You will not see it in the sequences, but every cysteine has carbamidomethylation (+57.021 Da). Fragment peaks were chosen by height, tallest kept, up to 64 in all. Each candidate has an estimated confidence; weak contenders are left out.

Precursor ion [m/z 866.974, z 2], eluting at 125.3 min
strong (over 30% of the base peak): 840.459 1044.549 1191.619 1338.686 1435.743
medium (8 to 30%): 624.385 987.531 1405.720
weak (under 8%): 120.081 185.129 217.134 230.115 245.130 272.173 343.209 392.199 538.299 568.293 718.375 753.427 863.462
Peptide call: LALPFFGFSEPLAAPR - confident
Calculated monoisotopic mass: 1731.9348 Da; Organism: Homo sapiens; Stretches of unproven order: L1-A2, P11-A13, P15-R16
Peak identities:
y13	1435.74
y10	1044.55
y11	1191.62
y12	1338.69
y8	840.46
y6	624.39
y9	987.53
y7	753.43
y13^2	718.38
int. PF	245.13
int. PF-CO	217.13
int. PFF	392.20
y3	343.21
b2	185.13
y2	272.17
imm. F	120.08

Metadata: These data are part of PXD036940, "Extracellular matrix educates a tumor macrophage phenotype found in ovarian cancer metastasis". The sample was taken from Homo sapiens. Sample conditions: clinical group: ovarian cancer metastasis; extract: ECM enrichment, urea solubilization, trypsin digest. Digestion: trypsin. The mass spectrometer was Q Exactive.